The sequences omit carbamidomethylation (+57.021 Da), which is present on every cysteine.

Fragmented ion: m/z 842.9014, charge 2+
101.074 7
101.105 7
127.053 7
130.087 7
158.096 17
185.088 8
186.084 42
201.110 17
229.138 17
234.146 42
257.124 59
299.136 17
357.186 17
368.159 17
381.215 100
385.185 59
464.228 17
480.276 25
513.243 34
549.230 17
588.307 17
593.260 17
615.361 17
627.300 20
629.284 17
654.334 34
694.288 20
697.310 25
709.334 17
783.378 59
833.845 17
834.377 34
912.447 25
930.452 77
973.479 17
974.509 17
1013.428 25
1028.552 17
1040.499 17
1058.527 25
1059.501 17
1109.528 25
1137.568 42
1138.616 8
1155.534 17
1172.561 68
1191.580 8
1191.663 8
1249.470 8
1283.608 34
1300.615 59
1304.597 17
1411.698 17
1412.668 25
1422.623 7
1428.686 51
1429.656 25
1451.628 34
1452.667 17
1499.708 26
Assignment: NAAQQNQFESSVFSK, probability 99%
Modifications: none
Calculated monoisotopic mass: 1683.7853 Da
Error: +1.8 ppm
Share of listed intensity explained: 64%
Backbone bonds with an ion: 11 of 14
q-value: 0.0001
Residues whose order the peaks leave open: N1-A2, S14-K15
Explained peaks: 234.146 = y2 | 381.215 = y3 | 480.276 = y4 | 654.334 = y6 | 783.378 = y7 | 930.452 = y8 | 1058.527 = y9 | 1172.561 = y10 | 1300.615 = y11 | 1428.686 = y12 | 1499.708 = y13 | 186.084 = b2 | 257.124 = b3 | 385.185 = b4 | 513.243 = b5 | 1304.597 = b12 | 1451.628 = b13 | 130.087 = y1-NH3 | 912.447 = y8-H2O | 1040.499 = y9-H2O | 1155.534 = y10-NH3 | 1283.608 = y11-NH3 | 368.159 = b4-NH3 | 1013.428 = b9-H2O | 357.186 = a4 | 834.377 = precursor-NH3^2+

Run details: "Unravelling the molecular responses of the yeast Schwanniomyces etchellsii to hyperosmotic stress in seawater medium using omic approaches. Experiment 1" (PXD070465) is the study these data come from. Experimental condition: organism: Schwanniomyces etchellsii; strain: CECT 11406; material: yeast cells. Digestion was done with trypsin. Instrument for these spectra: TripleTOF 6600+.